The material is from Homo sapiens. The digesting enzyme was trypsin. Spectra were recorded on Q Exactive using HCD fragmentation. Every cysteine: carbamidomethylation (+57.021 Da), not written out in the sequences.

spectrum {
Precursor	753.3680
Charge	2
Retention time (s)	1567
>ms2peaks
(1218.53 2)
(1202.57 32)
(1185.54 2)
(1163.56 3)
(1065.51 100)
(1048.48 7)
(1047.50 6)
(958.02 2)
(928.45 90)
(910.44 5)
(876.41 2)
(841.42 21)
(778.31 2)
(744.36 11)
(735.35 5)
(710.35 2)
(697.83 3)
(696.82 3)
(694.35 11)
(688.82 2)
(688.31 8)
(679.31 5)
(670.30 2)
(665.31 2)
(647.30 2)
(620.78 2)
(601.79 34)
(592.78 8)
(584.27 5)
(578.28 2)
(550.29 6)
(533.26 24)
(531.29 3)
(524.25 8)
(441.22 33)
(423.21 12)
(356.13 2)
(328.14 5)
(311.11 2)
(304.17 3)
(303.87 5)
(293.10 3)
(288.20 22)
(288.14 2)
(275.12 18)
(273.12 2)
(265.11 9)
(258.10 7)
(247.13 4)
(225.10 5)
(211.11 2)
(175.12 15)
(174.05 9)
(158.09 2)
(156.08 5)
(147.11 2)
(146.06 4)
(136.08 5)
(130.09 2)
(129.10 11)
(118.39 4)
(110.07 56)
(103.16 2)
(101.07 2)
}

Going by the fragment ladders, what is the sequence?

The precursor at m/z 753.3680, charge 2+, has a neutral mass of 1504.721 Da.

Here is the y series, read from the C-terminus and starting from water plus a proton (19.018):
y1 175.12: +156.10 = R
y2 288.20: +113.08 = L/I
y4 531.29: +243.09 = maybe D + Q, or E + N, or G + W; order not shown
y5 694.35: +163.06 = Y
y6 841.42: +147.07 = F
y7 928.45: +87.03 = S
y8 1065.51: +137.06 = H
y9 1202.57: +137.06 = H
Intact peptide (MH+) less the final y ion: 303.16 = maybe F + R; order not shown

Reading the b ions from the N-terminus, with a proton (1.007) as the start:
b2 304.17: +303.16 = maybe F + R; order not shown
b3 441.22: +137.05 = H
b4 578.28: +137.06 = H
b5 665.31: +87.03 = S
b? 1218.53: +553.22 = residues not identified by this step
The whole peptide (MH+ - H2O) lies 269.19 above the last b ion, matching maybe L/I + R; order not shown

That gives {303.16}HHSFY{243.09}LR; these steps do not settle the rest. Mass does not tell L from I, so L stands for either.

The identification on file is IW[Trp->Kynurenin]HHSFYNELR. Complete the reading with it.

303.16 = IW[Trp->Kynurenin] (calculated 303.158)
243.09 = NE (calculated 243.086)
Its calculated mass is 1504.721 Da, and the precursor gives 1504.721.

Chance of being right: 0.90
Marked peaks:
1065.51  y(8)
928.45  y(7)
110.07  imm H
601.79  y(9) 2+
441.22  b(3)
1202.57  y(9)
533.26  y(8) 2+
288.20  y(2)
841.42  y(6)
275.12  HH internal
175.12  y(1)
423.21  b(3)-H2O
744.36  prec-H2O 2+
694.35  y(5)
592.78  y(9)-H2O 2+
524.25  y(8)-H2O 2+
688.31  y(10)-NH3 2+
1048.48  y(8)-NH3
550.29  a(4)
1047.50  y(8)-H2O
328.14  W[Trp->Kynurenin]H internal
225.10  HS internal
136.08  imm Y
910.44  y(7)-H2O
247.13  HH-CO internal
304.17  b(2)
531.29  y(4)
696.82  y(10) 2+
1218.53  b(9)
1185.54  y(9)-NH3
665.31  b(5)
578.28  b(4)
158.09  y(1)-NH3
647.30  b(5)-H2O